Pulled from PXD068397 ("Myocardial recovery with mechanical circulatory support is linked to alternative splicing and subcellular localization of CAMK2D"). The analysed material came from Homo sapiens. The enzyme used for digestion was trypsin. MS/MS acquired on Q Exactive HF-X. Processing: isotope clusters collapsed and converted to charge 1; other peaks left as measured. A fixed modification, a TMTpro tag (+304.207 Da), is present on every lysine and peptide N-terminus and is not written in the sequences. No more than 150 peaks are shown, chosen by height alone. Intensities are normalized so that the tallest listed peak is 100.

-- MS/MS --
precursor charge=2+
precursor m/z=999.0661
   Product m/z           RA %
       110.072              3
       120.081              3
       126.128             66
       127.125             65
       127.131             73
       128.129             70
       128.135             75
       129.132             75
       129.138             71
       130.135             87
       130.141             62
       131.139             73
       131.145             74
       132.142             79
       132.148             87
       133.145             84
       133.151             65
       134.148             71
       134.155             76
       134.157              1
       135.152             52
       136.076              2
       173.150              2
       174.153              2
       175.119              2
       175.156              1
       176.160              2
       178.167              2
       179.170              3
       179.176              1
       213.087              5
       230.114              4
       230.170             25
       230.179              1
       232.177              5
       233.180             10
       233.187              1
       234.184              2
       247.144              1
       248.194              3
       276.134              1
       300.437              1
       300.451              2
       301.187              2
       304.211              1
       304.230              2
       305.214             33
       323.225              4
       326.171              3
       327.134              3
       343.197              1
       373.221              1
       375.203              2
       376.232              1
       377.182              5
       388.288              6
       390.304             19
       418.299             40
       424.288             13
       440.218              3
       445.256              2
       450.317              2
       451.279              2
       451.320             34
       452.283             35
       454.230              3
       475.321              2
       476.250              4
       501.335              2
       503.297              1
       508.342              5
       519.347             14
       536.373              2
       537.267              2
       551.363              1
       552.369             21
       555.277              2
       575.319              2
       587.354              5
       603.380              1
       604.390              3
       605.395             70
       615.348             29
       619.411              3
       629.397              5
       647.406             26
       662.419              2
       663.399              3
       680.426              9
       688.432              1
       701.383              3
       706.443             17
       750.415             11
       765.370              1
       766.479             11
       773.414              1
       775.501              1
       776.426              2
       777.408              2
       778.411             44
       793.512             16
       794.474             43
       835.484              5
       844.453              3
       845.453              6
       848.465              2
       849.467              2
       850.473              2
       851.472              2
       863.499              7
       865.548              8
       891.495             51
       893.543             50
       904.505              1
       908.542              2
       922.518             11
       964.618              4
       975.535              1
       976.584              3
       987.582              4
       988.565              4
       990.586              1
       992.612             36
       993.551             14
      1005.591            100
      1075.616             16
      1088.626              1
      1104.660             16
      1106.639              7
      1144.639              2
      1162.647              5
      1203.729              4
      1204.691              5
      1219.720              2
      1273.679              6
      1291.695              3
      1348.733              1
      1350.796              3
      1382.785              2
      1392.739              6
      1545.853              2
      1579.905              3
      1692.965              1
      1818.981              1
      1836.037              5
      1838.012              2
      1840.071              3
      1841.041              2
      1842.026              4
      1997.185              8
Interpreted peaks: 451.320 [y1], 508.342 [y2], 605.395 [y3], 706.443 [y4], 835.484 [y5], 922.518 [y6], 993.551 [y7], 1106.639 [y8], 1219.720 [y9], 1382.785 [y10], 1545.853 [y11], 452.283 [b1], 615.348 [b2], 778.411 [b3], 891.495 [b4], 1075.616 [b6], 1162.647 [b7], 1291.695 [b8], 1392.739 [b9], 688.432 [y4-18], 904.505 [y6-18], 1088.626 [y8-18], 1144.639 [b7-18], 1273.679 [b8-18], 424.288 [a1], 587.354 [a2], 750.415 [a3], 863.499 [a4], 440.218 [int YYL], 120.081 [immonium F], 136.076 [immonium Y], 305.214 [cleaved tag], 126.128 [tag reporter], 127.125 [tag reporter], 127.131 [tag reporter], 128.129 [tag reporter], 128.135 [tag reporter], 129.132 [tag reporter], 129.138 [tag reporter], 130.135 [tag reporter], 130.141 [tag reporter], 131.139 [tag reporter], 131.145 [tag reporter], 132.142 [tag reporter], 132.148 [tag reporter], 133.145 [tag reporter], 133.151 [tag reporter], 134.148 [tag reporter], 134.155 [tag reporter], 134.157 [tag reporter], 135.152 [tag reporter]
Peptide matches:
  FYYLIASETPGK - high
Molecular formula: C83[13C]14H147N15[15N]4O25
Theoretical neutral mass: 1996.1167 Da
Precursor mass error: +0.5 ppm
Bonds covered: 11 of 11
Organism: Homo sapiens